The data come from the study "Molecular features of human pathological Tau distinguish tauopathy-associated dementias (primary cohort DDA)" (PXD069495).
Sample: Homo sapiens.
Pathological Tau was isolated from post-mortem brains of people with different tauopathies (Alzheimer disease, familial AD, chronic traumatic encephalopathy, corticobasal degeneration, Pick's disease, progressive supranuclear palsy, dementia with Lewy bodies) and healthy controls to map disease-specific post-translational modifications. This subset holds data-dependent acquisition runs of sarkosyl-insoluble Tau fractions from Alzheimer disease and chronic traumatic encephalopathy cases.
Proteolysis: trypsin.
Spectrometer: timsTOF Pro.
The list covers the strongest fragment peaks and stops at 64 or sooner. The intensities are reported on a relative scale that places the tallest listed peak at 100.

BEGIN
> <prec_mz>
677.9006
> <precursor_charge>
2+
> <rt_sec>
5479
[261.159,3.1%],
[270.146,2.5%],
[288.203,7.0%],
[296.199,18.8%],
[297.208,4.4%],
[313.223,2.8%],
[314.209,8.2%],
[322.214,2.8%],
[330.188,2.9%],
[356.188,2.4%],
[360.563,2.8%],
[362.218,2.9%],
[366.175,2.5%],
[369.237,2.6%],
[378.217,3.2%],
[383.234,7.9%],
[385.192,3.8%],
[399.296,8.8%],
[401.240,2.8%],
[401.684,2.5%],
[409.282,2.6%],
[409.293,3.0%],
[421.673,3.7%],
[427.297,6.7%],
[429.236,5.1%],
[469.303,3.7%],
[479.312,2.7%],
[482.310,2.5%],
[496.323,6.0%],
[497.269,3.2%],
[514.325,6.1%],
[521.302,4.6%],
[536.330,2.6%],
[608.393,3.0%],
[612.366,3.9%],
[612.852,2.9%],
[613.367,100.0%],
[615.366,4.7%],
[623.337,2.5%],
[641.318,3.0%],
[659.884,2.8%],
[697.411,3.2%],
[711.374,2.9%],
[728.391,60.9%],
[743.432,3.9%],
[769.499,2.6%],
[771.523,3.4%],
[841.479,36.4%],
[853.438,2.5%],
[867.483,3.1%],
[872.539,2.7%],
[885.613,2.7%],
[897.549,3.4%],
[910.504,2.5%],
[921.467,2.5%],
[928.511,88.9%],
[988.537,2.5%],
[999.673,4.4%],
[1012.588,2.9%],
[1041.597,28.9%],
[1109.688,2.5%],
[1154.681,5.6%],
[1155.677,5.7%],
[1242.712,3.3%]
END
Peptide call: LSLLSLDPVELR, very high, 99%
PTMs: none
Calculated monoisotopic mass: 1353.7868 Da
Precursor error: -0.1 ppm
Bonds covered: 7 of 11
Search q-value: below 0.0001
From protein: Metal transporter CNNM1 (CNNM1, Q9NRU3)
Position in protein: 244-255
Protein's organism: Homo sapiens
Neutral mass: 1353.787 Da
Ions assigned:
| m/z | ion |
|---|---|
| 288.203 | y2 |
| 296.199 | b3-18 |
| 314.209 | b3 |
| 356.188 | y6-17^2+ |
| 401.240 | int(SLLS) |
| 409.282 | b4-18 |
| 429.236 | int(LSLD) |
| 514.325 | b5 |
| 521.302 | y9^2+ |
| 612.852 | y11-17^2+ |
| 613.367 | y5 |
| 711.374 | y6-17 |
| 728.391 | y6 |
| 841.479 | y7 |
| 910.504 | y8-18 |
| 928.511 | y8 |
| 1041.597 | y9 |
| 1154.681 | y10 |
| 1155.677 | y10 13C |